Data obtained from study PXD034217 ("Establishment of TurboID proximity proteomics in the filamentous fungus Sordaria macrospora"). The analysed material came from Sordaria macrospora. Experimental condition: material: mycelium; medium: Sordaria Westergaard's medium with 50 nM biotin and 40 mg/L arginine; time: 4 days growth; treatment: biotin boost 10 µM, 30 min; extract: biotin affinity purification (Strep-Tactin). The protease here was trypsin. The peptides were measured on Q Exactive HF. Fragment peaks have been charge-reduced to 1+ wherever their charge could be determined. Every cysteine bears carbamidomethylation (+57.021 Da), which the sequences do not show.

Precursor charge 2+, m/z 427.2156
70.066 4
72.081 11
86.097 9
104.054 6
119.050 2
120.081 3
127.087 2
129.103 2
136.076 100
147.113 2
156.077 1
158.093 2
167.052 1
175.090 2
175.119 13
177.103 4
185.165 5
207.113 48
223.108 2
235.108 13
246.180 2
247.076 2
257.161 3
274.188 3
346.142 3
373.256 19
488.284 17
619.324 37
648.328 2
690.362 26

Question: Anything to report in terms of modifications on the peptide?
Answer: Modifications to report: none.

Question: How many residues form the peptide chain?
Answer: 7 residues.

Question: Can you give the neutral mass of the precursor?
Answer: In daltons, 852.417, from (m/z − 1.00728) × 2.

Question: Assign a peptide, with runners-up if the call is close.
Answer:
1. YAMDVVR, 99%

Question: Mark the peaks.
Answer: 72.081 is imm. V; 104.054 is imm. M; 136.076 is imm. Y; 158.093 is y1-NH3; 175.119 is y1; 207.113 is a2; 235.108 is b2; 247.076 is int MD; 257.161 is y2-NH3; 274.188 is y2; 346.142 is int MDV; 373.256 is y3; 488.284 is y4; 619.324 is y5; 690.362 is y6

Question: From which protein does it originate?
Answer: Inorganic pyrophosphatase (SMACR_00229, A0A8S9A903), residues 306 to 312.